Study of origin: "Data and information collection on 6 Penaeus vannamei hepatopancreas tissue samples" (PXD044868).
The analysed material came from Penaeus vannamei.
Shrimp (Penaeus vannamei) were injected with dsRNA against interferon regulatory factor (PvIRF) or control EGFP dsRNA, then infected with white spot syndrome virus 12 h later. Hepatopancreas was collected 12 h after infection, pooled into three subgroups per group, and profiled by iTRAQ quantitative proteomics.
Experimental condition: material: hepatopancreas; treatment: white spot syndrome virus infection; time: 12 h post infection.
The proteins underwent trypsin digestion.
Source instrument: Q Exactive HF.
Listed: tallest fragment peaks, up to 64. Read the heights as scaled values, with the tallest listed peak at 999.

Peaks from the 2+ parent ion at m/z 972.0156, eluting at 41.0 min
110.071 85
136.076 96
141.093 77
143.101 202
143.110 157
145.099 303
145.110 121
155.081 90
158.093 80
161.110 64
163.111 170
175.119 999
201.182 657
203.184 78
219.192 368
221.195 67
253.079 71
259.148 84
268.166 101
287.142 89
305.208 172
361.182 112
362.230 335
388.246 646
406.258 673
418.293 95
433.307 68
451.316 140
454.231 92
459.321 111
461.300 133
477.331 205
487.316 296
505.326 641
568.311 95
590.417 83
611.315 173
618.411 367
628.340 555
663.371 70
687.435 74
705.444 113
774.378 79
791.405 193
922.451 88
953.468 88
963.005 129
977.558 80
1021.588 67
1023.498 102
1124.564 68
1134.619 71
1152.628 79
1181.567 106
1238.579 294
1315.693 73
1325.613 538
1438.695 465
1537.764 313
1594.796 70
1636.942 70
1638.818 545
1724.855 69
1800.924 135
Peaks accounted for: 175.119 = y1+, 361.182 = y3+, 628.340 = y6+, 791.405 = y7+, 922.451 = y8+, 1023.498 = y9+, 1181.567 = y11+, 1238.579 = y12+, 1325.613 = y13+, 1438.695 = y14+, 1537.764 = y15+, 406.258 = b1+, 505.326 = b2+, 618.411 = b3+, 705.444 = b4+, 1021.588 = b8+, 1152.628 = b9+, 1315.693 = b10+, 158.093 = y1-NH3+, 611.315 = y6-NH3+, 774.378 = y7-NH3+, 487.316 = b2-H2O+, 687.435 = b4-H2O+, 1134.619 = b9-H2O+, 477.331 = a2+, 590.417 = a3+, 963.005 = precursor-H2O++, 155.081 = int(PG), 268.166 = int(PGL), 454.231 = int(PGLAD), 136.076 = immonium Y
Match: [iTRAQ8plex]-TVLSGGTTMYPGLADR, probability 0.50 or [iTRAQ8plex]-TVLSGGTTMYPGIADR, probability 0.50